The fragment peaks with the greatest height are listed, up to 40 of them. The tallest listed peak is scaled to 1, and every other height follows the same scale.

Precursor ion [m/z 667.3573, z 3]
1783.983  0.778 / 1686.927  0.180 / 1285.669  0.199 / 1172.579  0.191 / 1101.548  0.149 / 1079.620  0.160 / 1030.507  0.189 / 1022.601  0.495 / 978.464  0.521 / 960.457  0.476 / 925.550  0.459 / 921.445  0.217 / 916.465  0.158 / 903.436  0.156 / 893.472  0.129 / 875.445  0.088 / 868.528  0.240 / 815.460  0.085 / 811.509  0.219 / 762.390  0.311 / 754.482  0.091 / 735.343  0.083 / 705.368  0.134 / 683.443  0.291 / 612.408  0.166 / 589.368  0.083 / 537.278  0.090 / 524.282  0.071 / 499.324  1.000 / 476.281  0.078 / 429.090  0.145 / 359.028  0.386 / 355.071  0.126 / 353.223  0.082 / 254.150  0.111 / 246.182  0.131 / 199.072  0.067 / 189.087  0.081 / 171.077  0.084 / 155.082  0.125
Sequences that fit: {"ESPGPREPAGPGGGAAIPGVVK": "firm, 99%"}
Modifications: none
Calculated mass: 1999.0487 Da
Precursor mass error: +0.7 ppm
Matched intensity: 70%
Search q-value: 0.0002
Taxon: Trichoplusia ni
Measured neutral mass: 1999.050 Da
Residues the ladder does not order: E1-S2, P5-A9, P18-V20, V21-K22
Assigned peaks: 246.182 y2, 499.324 y5, 612.408 y6, 683.443 y7, 754.482 y8, 811.509 y9, 868.528 y10, 925.550 y11, 1022.601 y12, 1079.620 y13, 815.460 y18++, 1686.927 y19, 1783.983 y20, 921.445 b9, 978.464 b10, 199.072 b2-H2O, 735.343 b7-H2O, 903.436 b9-H2O, 960.457 b10-H2O, 189.087 a2, 155.082 internal PG, 254.150 internal PGV, 537.278 internal PGPRE

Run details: The study's record names Spodoptera frugiperda and Trichoplusia ni. Conditions of this sample: strain: High Five; material: cells; extract: tryptic peptides, high pH reversed-phase prefractionated; method: MaxQuant Andromeda peak list, HCD FTMS. For digestion, trypsin was used. Multiply charged fragments may be listed at their singly charged m/z, since the data were charge-deconvoluted.